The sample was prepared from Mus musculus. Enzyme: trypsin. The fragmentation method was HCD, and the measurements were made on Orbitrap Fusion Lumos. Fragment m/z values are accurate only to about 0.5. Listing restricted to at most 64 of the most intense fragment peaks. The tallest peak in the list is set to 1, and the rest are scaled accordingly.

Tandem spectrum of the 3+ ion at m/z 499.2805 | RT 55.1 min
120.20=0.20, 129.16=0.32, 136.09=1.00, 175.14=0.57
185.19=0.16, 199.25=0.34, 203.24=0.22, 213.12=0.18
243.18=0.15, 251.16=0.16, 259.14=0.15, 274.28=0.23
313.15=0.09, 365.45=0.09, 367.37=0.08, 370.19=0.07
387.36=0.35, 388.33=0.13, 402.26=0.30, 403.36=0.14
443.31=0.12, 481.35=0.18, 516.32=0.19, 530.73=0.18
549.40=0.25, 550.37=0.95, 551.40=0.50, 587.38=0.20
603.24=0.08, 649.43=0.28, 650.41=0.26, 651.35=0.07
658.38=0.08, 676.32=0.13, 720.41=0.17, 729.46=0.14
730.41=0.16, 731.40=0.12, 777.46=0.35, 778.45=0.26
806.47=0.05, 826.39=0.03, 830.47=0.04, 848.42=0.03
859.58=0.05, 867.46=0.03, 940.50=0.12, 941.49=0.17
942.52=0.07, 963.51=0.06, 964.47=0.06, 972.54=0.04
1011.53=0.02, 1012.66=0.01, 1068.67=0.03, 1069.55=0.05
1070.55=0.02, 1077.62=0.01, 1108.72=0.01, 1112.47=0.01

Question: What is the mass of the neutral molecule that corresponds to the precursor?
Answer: Using (m/z − 1.00728) × 3, the mass is 1494.820 Da.

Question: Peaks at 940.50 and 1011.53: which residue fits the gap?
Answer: Observed difference: 71.03. Matching residue: alanine (A). Residue mass: 71.04.

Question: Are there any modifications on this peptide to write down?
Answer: None.

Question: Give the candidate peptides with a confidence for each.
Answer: LISNGAYGAVYLVR 0.99

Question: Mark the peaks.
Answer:
- 175.14: y1
- 274.28: y2
- 387.36: y3
- 550.37: y4
- 649.43: y5
- 720.41: y6
- 777.46: y7
- 940.50: y8
- 1011.53: y9
- 1068.67: y10
- 243.18: b5^2
- 370.19: y3-NH3
- 830.47: b9-NH3
- 199.25: a2
- 136.09: Y immonium
- 388.33: y3 M+1
- 1012.66: y9 M+1

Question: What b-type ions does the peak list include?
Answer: b5.

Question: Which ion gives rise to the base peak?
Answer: m/z 136.09, ion Y immonium, the immonium ion of tyrosine.

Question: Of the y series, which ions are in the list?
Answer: y1, y2, y3, y4, y5, y6, y7, y8, y9 and y10.

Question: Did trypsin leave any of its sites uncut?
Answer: No site was missed.